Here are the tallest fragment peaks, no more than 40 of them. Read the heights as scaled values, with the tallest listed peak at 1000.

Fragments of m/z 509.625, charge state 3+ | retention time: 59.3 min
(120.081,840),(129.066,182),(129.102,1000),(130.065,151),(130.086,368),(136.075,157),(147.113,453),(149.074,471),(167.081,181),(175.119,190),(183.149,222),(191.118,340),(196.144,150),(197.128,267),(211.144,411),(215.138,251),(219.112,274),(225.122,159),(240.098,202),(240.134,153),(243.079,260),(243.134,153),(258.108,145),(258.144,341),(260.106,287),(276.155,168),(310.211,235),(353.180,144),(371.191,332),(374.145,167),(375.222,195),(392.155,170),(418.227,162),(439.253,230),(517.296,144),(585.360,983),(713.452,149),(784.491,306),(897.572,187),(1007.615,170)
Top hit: MQLEQLAKPLVEK
Confidence: high
Chemical formula: C68H119N17O20S | Calculated mass: 1525.8538 Da | Backbone bonds with an ion: 8 of 12 | Neutral mass: 1525.853 Da | Residues the ladder does not order: M1-Q2, L3-Q5, P9-L10
Explained peaks: 129.102 (y1-18), 130.086 (y1-17), 147.113 (y1), 243.079 (b2-17), 258.144 (y2-18), 260.106 (b2), 276.155 (y2), 310.211 (int(PLV)), 353.180 (int(QLE-18)), 371.191 (int(QLE)), 375.222 (y3), 439.253 (int(PLVE)), 585.360 (y5), 713.452 (y6), 784.491 (y7), 897.572 (y8), 1007.615 (y9-18)

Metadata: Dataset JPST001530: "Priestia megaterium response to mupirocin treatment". Taxon: Priestia megaterium NBRC 15308 = ATCC 14581. Sample details: strain: NBRC 15308 (ATCC 14581). The enzyme used for digestion was trypsin. Spectra from Q Exactive.